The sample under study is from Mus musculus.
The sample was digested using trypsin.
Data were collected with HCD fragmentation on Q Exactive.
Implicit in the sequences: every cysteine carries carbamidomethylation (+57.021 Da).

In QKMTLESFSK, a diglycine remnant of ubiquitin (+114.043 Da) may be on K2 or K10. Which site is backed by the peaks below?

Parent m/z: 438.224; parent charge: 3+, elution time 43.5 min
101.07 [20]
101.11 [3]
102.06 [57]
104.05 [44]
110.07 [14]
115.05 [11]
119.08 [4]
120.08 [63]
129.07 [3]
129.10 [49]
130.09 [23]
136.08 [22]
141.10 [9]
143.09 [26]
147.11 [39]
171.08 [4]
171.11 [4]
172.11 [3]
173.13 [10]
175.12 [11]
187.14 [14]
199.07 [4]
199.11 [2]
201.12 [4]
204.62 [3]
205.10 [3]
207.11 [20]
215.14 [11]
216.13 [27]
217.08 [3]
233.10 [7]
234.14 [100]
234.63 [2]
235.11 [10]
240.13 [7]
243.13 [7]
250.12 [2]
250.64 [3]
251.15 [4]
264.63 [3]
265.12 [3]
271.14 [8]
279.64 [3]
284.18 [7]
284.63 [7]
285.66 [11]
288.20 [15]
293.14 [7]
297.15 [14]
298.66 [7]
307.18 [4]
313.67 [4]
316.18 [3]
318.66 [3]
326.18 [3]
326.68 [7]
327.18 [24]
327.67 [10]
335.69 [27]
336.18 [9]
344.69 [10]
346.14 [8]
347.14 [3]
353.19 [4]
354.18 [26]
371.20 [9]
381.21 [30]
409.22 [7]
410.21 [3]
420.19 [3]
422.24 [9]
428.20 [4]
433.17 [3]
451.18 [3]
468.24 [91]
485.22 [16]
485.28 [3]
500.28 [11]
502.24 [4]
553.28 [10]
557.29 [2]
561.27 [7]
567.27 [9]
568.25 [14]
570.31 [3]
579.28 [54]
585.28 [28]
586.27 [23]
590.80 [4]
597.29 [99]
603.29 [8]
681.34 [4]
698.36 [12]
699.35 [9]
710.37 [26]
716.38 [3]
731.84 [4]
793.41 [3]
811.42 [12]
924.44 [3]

The fragment evidence, y2 at 234.14, y4 at 468.24 and y5 at 597.29, agrees with K2 but not with K10. The modification is placed on K2, which gives QK(gg)MTLESFSK.

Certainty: 99%
Assigned peaks:
101.07,a1
101.11,immonium K
102.06,immonium E
104.05,immonium M
120.08,immonium F
129.10,y1-H2O
130.09,y1-NH3
147.11,y1
187.14,internal TL-CO
199.07,internal ES-H2O
205.10,internal MT-CO
207.11,internal SF-CO
215.14,internal TL
216.13,y2-H2O
217.08,internal ES
233.10,internal MT
234.14,y2
234.63,y4^2
235.11,internal SF
243.13,internal LE
293.14,b4-H2O^2
353.19,b2-H2O
354.18,b2-NH3
371.20,b2
381.21,y3
451.18,internal ESFS
468.24,y4
485.22,b3-NH3
502.24,b3
579.28,y5-H2O
585.28,b4-H2O
586.27,b4-NH3
597.29,y5
603.29,b4
698.36,b5-H2O
699.35,b5-NH3
710.37,y6
716.38,b5
793.41,y7-H2O
811.42,y7
924.44,y8-H2O